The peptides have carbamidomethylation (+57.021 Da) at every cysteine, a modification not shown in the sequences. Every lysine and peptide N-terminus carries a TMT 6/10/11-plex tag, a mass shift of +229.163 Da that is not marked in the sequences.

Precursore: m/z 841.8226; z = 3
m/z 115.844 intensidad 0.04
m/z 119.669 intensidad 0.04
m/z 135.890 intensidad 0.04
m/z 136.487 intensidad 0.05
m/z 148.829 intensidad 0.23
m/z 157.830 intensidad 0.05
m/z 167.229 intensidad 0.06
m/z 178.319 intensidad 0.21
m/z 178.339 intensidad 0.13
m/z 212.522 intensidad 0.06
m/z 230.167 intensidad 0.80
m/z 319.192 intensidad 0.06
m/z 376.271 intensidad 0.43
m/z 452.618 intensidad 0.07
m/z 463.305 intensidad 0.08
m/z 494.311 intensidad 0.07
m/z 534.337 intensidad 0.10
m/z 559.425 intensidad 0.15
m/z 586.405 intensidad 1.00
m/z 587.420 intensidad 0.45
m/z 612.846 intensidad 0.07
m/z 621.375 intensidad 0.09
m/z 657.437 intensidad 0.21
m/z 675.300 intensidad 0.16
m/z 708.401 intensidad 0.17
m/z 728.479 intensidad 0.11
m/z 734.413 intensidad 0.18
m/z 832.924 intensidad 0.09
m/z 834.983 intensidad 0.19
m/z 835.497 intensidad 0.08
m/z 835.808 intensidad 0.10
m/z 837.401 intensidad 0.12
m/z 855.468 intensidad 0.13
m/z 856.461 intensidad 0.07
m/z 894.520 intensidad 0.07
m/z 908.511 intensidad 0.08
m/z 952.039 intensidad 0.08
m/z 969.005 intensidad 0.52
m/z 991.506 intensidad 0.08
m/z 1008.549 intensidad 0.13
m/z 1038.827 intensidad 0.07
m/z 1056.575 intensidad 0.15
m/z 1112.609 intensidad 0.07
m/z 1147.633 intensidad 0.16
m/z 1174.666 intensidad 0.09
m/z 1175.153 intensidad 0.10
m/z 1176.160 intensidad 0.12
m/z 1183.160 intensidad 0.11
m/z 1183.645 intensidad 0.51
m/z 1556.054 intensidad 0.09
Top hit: KPEENPASKFSSASK - confident, 99%
PTMs: only the fixed ones
Elemental formula: C101[13C]16H191N23[15N]4O33
Error: -2.2 ppm
Bonds covered: 9 of 14
Protein match: Eukaryotic translation initiation factor 4B (EIF4B, P23588)
Measured neutral mass: 2522.446 Da
Fragment annotation:
m/z 115.844 intensidad 0.04 [unknown]
m/z 119.669 intensidad 0.04 [unknown]
m/z 135.890 intensidad 0.04 [unknown]
m/z 136.487 intensidad 0.05 [unknown]
m/z 148.829 intensidad 0.23 [unknown]
m/z 157.830 intensidad 0.05 [unknown]
m/z 167.229 intensidad 0.06 [unknown]
m/z 178.319 intensidad 0.21 [unknown]
m/z 178.339 intensidad 0.13 [unknown]
m/z 212.522 intensidad 0.06 [unknown]
m/z 230.167 intensidad 0.80 [intact tag]
m/z 319.192 intensidad 0.06 [unknown]
m/z 376.271 intensidad 0.43 [y1]
m/z 452.618 intensidad 0.07 [unknown]
m/z 463.305 intensidad 0.08 [y2]
m/z 494.311 intensidad 0.07 [unknown]
m/z 534.337 intensidad 0.10 [y3]
m/z 559.425 intensidad 0.15 [a1]
m/z 586.405 intensidad 1.00 [unknown]
m/z 587.420 intensidad 0.45 [b1]
m/z 612.846 intensidad 0.07 [b7²⁺]
m/z 621.375 intensidad 0.09 [y4]
m/z 657.437 intensidad 0.21 [unknown]
m/z 675.300 intensidad 0.16 [unknown]
m/z 708.401 intensidad 0.17 [y5]
m/z 728.479 intensidad 0.11 [unknown]
m/z 734.413 intensidad 0.18 [y10²⁺]
m/z 832.924 intensidad 0.09 [unknown]
m/z 834.983 intensidad 0.19 [b9²⁺]
m/z 835.497 intensidad 0.08 [unknown]
m/z 835.808 intensidad 0.10 [precursor-H2O³⁺]
m/z 837.401 intensidad 0.12 [unknown]
m/z 855.468 intensidad 0.13 [y6]
m/z 856.461 intensidad 0.07 [unknown]
m/z 894.520 intensidad 0.07 [unknown]
m/z 908.511 intensidad 0.08 [b10²⁺]
m/z 952.039 intensidad 0.08 [b11²⁺]
m/z 969.005 intensidad 0.52 [y14²⁺]
m/z 991.506 intensidad 0.08 [unknown]
m/z 1008.549 intensidad 0.13 [unknown]
m/z 1038.827 intensidad 0.07 [unknown]
m/z 1056.575 intensidad 0.15 [unknown]
m/z 1112.609 intensidad 0.07 [unknown]
m/z 1147.633 intensidad 0.16 [unknown]
m/z 1174.666 intensidad 0.09 [unknown]
m/z 1175.153 intensidad 0.10 [unknown]
m/z 1176.160 intensidad 0.12 [unknown]
m/z 1183.160 intensidad 0.11 [unknown]
m/z 1183.645 intensidad 0.51 [unknown]
m/z 1556.054 intensidad 0.09 [unknown]

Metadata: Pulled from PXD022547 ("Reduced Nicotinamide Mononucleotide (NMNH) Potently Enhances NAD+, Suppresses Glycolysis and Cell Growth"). The sample was prepared from Homo sapiens. The sample: material: cultured cells. Digested with trypsin. Instrument and fragmentation method: Orbitrap Fusion Lumos, HCD.